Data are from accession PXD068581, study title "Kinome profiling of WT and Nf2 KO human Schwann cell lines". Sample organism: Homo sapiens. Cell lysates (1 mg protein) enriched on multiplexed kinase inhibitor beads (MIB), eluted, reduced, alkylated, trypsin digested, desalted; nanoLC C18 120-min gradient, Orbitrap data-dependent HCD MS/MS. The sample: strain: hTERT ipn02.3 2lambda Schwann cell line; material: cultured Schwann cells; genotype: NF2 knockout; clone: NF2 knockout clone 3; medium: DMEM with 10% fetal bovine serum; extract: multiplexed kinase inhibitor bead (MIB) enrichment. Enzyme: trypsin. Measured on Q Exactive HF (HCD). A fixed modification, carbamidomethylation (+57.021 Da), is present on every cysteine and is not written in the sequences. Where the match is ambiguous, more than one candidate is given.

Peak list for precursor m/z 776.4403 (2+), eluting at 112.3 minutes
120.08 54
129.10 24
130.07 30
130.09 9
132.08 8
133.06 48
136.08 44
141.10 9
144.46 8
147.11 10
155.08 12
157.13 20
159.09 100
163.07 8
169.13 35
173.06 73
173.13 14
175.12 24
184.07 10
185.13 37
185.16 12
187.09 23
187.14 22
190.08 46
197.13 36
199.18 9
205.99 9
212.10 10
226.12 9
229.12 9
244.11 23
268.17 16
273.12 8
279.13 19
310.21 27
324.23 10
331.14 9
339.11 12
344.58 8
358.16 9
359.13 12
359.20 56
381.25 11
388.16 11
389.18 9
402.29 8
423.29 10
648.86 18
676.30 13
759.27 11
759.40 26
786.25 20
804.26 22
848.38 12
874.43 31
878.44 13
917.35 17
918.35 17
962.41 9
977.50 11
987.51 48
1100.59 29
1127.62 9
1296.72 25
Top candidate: AIAPVLLDALTDPSR
Estimated probability: 99%
Other contenders: none
Precursor mass error: -0.5 ppm
Bonds covered: 8 of 14
Species: Homo sapiens
Precursor neutral mass: 1550.866 Da
Cleavage: one end was not made by the enzyme
Peak annotations: 157.13 [a2] | 175.12 [y1] | 185.13 [b2] | 268.17 [int(APV)] | 310.21 [int(PVL)] | 359.20 [y3] | 381.25 [int(IAPV)] | 423.29 [int(PVLL)] | 648.86 [y12 2+] | 759.40 [y7] | 874.43 [y8] | 987.51 [y9] | 1100.59 [y10] | 1296.72 [y12]